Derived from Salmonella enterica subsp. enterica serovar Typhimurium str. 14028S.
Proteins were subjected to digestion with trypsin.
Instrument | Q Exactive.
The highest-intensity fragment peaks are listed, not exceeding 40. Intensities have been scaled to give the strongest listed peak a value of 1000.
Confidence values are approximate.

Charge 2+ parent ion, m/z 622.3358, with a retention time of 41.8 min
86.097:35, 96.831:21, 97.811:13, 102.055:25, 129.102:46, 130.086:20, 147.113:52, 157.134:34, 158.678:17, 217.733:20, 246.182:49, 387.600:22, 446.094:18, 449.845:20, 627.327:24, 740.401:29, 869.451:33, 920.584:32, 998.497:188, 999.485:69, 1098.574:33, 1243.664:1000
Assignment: ARAEQALEEVK
Estimated confidence: secure, 99%
Modified residues: none
Chemical formula: C52H90N16O19
Bonds covered: 5 of 10
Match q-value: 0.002
Measured neutral mass: 1242.657 Da
Residues whose order the peaks leave open: A1-A6
Identified fragments: parent at 1243.66, b9 at 998.50, y9-17 at 999.49, y1 at 147.11, y2 at 246.18, y1-18 at 129.10, immonium L/I at 86.10, b8 at 869.45, b7 at 740.40, immonium E at 102.06, b6 at 627.33, y1-17 at 130.09